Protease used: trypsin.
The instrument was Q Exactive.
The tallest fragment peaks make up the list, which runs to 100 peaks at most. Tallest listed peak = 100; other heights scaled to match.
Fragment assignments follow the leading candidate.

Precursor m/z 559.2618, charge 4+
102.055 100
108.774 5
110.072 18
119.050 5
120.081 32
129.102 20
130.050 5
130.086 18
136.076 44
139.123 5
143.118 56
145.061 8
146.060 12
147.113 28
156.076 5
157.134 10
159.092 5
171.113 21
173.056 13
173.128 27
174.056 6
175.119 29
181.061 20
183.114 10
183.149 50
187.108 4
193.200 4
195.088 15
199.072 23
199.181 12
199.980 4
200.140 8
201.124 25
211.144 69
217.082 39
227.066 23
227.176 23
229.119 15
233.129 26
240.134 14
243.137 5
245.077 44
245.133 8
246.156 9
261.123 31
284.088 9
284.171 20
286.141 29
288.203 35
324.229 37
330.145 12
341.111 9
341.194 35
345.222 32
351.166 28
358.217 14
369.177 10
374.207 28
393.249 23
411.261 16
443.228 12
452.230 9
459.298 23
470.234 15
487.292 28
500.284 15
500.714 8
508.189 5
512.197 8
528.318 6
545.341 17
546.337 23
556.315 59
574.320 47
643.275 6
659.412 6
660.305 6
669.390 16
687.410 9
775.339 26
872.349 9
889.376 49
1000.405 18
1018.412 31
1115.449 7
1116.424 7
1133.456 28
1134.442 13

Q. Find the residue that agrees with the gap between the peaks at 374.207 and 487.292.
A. Difference 113.085, in line with leucine or isoleucine (L/I) (residue mass 113.084).

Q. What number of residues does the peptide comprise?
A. Length: 19 residues.

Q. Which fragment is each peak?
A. [(147.113, "y(1) +K"), (284.171, "y(2) +H"), (341.194, "y(3) +G"), (470.234, "y(4) +E"), (660.305, "y(5) +W(kyn)"), (775.339, "y(6) +D"), (889.376, "y(7) +N"), (1018.412, "y(8) +E"), (1133.456, "y(9) +D"), (261.123, "b(2) +YP"), (374.207, "b(3) +I"), (487.292, "b(4) +I"), (574.320, "b(5) +S"), (687.410, "b(6) +I"), (129.102, "y(1)-H2O"), (130.086, "y(1)-NH3"), (452.230, "y(4)-H2O"), (643.275, "y(5)-NH3"), (872.349, "y(7)-NH3"), (1000.405, "y(8)-H2O"), (500.714, "y(8)-H2O++"), (1115.449, "y(9)-H2O"), (1116.424, "y(9)-NH3"), (556.315, "b(5)-H2O"), (669.390, "b(6)-H2O"), (233.129, "a(2)"), (459.298, "a(4)"), (659.412, "a(6)"), (286.141, "int. DGL"), (324.229, "int. PII"), (411.261, "int. PIIS"), (102.055, "imm E"), (110.072, "imm H"), (136.076, "imm Y"), (159.092, "imm W")]

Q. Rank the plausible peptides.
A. YPIISIEDGLDENDW(kyn)EGHK
Conf.: 90%

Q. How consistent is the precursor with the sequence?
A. Compared with the calculated m/z (559.2617), the error amounts to +0.3 ppm.